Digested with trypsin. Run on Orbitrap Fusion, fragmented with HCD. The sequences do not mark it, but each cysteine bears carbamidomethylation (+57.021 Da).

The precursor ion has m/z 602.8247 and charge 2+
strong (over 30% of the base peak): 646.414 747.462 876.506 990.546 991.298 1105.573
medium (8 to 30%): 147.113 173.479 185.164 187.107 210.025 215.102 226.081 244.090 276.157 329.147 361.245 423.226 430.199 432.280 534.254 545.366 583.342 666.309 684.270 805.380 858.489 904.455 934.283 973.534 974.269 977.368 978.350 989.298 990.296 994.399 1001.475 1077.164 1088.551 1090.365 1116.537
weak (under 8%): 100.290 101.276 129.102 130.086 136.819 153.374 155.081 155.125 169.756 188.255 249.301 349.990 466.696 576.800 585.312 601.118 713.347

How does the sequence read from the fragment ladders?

The 2+ precursor ion, m/z 602.8247, has neutral mass 1203.635 Da.

In the y series, reading runs from the C-terminus and begins at water plus a proton (19.018):
y1 147.113: +128.095 = K
y3 361.245: +214.132 = a mass that would fit L/I + T
y4 432.280: +71.035 = A
y5 545.366: +113.086 = L/I
y6 646.414: +101.048 = T
y7 747.462: +101.048 = T
y8 876.506: +129.044 = E
y9 990.546: +114.040 = N
y10 1105.573: +115.027 = D
From: last y ion; to: whole peptide (MH+); difference: 99.07 = V

b ions in order from the N-terminus, measured from a proton (1.007):
b2 215.102: +214.095 = a mass that would fit D + V
b3 329.147: +114.045 = N

The steps fix VDNETTLA(214.132 Da)K, where a mass stands for residues that they leave open. Mass does not tell L from I, so L stands for either.

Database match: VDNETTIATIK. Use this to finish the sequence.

TI accounts for the 214.132 gap (calc. 214.132).
The peptide's calculated mass is 1203.635 Da.

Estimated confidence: 0.99
Peak labels: y1 (147.113), y3 (361.245), y4 (432.280), y5 (545.366), y6 (646.414), y7 (747.462), y8 (876.506), y9 (990.546), y10 (1105.573), b2 (215.102), b3 (329.147), y1-H2O (129.102), y1-NH3 (130.086), y8-H2O (858.489), y10-NH3 (1088.551), a2 (187.107), internal NE-H2O (226.081), internal NE (244.090)